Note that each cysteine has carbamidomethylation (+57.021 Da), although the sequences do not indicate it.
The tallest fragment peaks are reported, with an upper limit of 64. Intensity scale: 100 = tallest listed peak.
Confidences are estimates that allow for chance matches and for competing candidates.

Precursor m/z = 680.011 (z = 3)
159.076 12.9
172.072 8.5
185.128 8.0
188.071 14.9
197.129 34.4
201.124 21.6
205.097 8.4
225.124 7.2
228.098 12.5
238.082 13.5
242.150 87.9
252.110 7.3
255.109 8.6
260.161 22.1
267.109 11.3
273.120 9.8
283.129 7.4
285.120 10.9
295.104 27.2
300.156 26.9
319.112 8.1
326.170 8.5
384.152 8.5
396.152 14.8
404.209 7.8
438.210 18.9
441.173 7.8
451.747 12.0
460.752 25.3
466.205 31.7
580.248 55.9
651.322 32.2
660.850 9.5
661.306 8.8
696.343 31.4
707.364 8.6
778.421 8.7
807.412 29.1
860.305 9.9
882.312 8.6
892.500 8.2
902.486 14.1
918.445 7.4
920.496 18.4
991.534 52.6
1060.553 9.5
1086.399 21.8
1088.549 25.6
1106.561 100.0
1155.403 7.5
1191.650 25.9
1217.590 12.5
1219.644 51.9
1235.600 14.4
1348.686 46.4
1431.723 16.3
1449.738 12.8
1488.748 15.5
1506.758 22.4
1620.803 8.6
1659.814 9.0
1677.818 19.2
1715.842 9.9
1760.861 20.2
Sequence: GGVDHNVKLADIETGNGTQL (99%)
Formula: C85H140N26O32 | Protein match: Mitotic checkpoint protein bub-3 (bub-3, Q9XWH0) | Organism: Caenorhabditis elegans | Measured neutral mass: 2037.011 Da | Stretches of unproven order: G1-H5, V7-K8, Q19-L20
Ion assignments: internal-TG at 159.076, internal-GN at 172.072, internal-LA at 185.128, y(2)-H2O at 242.150, internal-HN at 252.110, internal-TGN-H2O at 255.109, y(2) at 260.161, internal-TGN at 273.120, internal-LAD at 300.156, b(8) 2+ at 404.209, a(5) at 438.210, b(9)-H2O 2+ at 451.747, b(9) 2+ at 460.752, b(5) at 466.205, b(6) at 580.248, b(7)-H2O at 661.306, b(8) at 807.412, a(9) at 892.500, b(9)-H2O at 902.486, b(9) at 920.496, b(10) at 991.534, b(11)-H2O at 1088.549, b(11) at 1106.561, a(12) at 1191.650, b(12) at 1219.644, b(13) at 1348.686, b(14)-H2O at 1431.723, b(14) at 1449.738, b(15)-H2O at 1488.748, b(15) at 1506.758, b(16) at 1620.803, b(17)-H2O at 1659.814, b(17) at 1677.818, b(18)-H2O at 1760.861

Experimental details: The specimen is from Caenorhabditis elegans. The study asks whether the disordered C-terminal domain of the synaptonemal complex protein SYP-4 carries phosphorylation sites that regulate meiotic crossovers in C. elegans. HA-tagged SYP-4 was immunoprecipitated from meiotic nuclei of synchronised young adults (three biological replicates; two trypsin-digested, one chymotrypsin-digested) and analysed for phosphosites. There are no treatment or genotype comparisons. The sample: strain: syp-4::ha(ie29); gfp::cosa-1(meIs8); genotype: HA-tagged SYP-4, GFP-tagged COSA-1; material: meiotic nuclei from germline; time: young adult (48 hours after L1); medium: peptone-enriched nematode growth medium with E. coli OP50; treatment: bait: anti-HA antibody (SYP-4::HA); extract: anti-HA immunoprecipitation, in-gel digestion. Enzymatic digestion was performed using chymotrypsin.